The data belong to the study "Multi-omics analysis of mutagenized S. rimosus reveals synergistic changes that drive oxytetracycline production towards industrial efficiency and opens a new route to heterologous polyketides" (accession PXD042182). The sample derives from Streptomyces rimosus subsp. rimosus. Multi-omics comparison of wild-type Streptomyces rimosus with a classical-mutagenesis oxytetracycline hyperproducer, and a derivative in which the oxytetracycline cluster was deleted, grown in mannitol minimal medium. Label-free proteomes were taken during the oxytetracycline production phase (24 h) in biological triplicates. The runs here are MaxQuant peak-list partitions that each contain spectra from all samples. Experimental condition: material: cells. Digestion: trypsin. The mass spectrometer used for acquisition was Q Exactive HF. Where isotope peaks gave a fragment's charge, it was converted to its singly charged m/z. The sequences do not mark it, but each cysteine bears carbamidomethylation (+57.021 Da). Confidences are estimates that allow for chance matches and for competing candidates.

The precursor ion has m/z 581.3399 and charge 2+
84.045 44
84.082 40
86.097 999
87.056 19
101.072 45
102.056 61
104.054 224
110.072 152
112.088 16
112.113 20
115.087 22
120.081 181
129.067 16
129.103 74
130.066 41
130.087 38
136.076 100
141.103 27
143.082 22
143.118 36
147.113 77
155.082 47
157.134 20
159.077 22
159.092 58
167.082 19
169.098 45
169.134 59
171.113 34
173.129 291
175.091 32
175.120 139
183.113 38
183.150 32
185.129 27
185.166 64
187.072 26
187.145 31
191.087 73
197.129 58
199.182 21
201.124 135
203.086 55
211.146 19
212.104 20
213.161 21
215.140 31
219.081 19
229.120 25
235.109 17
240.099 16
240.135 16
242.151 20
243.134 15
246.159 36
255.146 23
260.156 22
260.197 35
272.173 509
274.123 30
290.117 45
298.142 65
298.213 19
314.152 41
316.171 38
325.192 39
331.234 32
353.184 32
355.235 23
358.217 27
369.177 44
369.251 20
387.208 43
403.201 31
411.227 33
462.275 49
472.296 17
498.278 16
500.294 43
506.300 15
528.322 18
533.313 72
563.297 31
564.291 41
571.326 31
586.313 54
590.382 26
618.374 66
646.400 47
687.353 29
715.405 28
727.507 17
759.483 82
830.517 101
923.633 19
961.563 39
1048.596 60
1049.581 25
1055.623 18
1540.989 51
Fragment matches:
  147.11 y1 +K
  260.20 y2 +I
  331.23 y3 +A
  462.28 y4 +M
  533.31 y5 +A
  646.40 y6 +L
  759.48 y7 +L
  830.52 y8 +A
  961.56 y9 +M
  1048.60 y10 +S
  201.12 b2 +IS
  403.20 b4 +MA
  129.10 y1-H2O
  130.09 y1-NH3
  183.11 b2-H2O
  314.15 b3-H2O
  498.28 b5-H2O
  173.13 a2
  157.13 int AL-CO
  175.09 int MA-CO
  185.13 int AL
  191.09 int SM-CO
  203.09 int MA
  219.08 int SM
  274.12 int AMA
  290.12 int SMA
  298.21 int ALL
  316.17 int MAL
  369.25 int ALLA
  387.21 int LAMA
  84.08 immonium K-NH3
  86.10 immonium L/I
  104.05 immonium M
Likeliest peptide: ISMALLAMAIK - high
PTMs: none; Molecular formula: C52H96N12O13S2; Theoretical neutral mass: 1160.6661 Da; Bonds covered: 10 of 10; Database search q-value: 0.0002; Protein match: Aspartokinase (ask1, A0ABY3Z3I3); Species: Streptomyces rimosus; Neutral mass: 1160.665 Da